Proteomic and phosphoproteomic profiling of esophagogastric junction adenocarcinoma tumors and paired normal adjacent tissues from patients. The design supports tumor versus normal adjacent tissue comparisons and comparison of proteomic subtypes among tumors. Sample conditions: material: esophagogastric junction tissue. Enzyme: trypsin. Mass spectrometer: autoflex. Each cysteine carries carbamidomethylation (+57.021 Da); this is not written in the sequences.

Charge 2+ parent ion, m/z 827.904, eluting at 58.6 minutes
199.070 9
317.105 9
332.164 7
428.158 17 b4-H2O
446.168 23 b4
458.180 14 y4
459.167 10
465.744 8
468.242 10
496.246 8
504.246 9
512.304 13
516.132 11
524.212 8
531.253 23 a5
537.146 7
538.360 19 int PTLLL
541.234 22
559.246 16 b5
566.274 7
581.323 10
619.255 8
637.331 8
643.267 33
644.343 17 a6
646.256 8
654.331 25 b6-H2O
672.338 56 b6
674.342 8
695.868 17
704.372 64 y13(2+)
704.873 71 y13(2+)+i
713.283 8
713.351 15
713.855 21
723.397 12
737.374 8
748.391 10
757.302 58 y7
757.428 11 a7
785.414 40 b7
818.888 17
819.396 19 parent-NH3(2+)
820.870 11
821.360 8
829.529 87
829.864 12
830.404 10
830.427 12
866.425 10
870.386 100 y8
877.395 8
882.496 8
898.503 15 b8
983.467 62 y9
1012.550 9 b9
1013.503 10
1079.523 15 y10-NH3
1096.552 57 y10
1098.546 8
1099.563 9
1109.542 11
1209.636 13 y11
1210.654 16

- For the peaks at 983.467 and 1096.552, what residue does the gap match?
  The gap amounts to 113.085; the matching residue is leucine or isoleucine (L/I) at residue mass 113.084.

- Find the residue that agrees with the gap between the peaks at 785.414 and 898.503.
  The separation is 113.089, consistent with leucine or isoleucine (L/I) at residue mass 113.084.

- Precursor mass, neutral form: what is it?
  Computed: 1653.793 Da. Method: (m/z − 1.00728) × 2.

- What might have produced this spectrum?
  CSPTLLLLNGQAACH [99%]

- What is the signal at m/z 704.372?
  That peak, m/z 704.372, is y13(2+): the last 13 residues (PTLLLLNGQAACH), charge 2+.